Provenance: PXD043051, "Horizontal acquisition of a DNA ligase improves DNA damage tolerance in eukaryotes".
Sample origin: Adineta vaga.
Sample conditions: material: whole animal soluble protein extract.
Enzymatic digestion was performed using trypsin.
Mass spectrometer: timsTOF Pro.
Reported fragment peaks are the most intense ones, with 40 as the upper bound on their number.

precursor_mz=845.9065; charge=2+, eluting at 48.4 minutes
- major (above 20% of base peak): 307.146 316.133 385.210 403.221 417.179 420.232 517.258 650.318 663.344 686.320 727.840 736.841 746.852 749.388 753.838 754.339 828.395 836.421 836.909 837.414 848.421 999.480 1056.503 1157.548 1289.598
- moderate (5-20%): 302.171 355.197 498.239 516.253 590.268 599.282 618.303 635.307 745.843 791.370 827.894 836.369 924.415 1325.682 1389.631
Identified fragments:
y2 +C[Carbamidomethyl]K	307.146
y3 +I	420.232
y5 +TE	650.318
y6 +V	749.388
y7 +S	836.421
y8 +Y	999.480
y9 +G	1056.503
y10 +T	1157.548
y12 +TM	1389.631
y13(2+) +T	745.843
b3 +TVT	302.171
b4 +T	403.221
b6 +MT	635.307
y12-18(2+)	686.320
y13-18(2+)	736.841
b4-18	385.210
b5-18	516.253
b9-18	924.415
prec-18(2+)	836.909
prec-18(2+) iso1	837.414
Call: TVTTMTGYSVTEIC[Carbamidomethyl]K [firm, 99%]
Modifications: carbamidomethylation on C14
Elemental formula: C71H119N17O26S2
Monoisotopic mass: 1689.7954 Da
Precursor mass error: +1.8 ppm
Explained intensity: 63%
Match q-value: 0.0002
Source protein: Replication protein A C-terminal domain-containing protein (XAT740_LOCUS36838, A0A815PIX1)
Order not fixed by the main ion series: T1-V2, T11-E12, C14-K15